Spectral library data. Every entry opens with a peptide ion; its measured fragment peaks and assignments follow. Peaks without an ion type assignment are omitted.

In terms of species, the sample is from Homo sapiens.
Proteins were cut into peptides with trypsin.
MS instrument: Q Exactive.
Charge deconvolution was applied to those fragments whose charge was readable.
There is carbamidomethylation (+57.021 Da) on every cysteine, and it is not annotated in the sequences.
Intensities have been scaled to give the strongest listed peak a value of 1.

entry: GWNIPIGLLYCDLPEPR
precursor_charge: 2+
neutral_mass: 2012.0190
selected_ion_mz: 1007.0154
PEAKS
1542.797  1.00 y(13),
358.151  0.42 b(3),
244.108  0.30 b(2),
611.350  0.19 y(5),
1332.667  0.16 y(11),
272.171  0.16 y(2),
1049.477  0.11 y(8),
498.269  0.08 y(4),
330.155  0.07 a(3),
216.113  0.07 a(2),
183.149  0.06 int. IP-CO,
1162.553  0.06 y(9),
443.239  0.05 a(4),
886.413  0.05 y(7),
1445.744  0.05 y(12),
381.249  0.05 int. IPIG,
268.166  0.04 int. PIG,
471.236  0.04 b(4),
211.144  0.03 int. IP,
494.332  0.02 int. PIGLL,
1275.647  0.02 y(10),
255.145  0.02 y(2)-NH3,
159.091  0.01 imm. W,
1655.902  0.01 y(14),
175.119  0.01 y(1)
$$$$
Probability correct: 99%

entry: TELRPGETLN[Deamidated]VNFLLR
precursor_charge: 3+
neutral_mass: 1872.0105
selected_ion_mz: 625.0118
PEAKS
662.397  1.00 y(5),
876.493  0.86 y(7),
884.450  0.48 b(8),
1642.926  0.46 y(14),
203.102  0.39 a(2),
175.118  0.38 y(1),
783.401  0.37 b(7),
866.439  0.31 b(8)-H2O,
761.464  0.30 y(6),
231.097  0.30 b(2),
1112.565  0.11 b(10),
401.285  0.10 y(3),
288.202  0.10 y(2),
284.124  0.09 int. PGE,
613.284  0.08 int. PGETLN[Deamidated],
997.545  0.07 b(9)
$$$$
Probability correct: 99%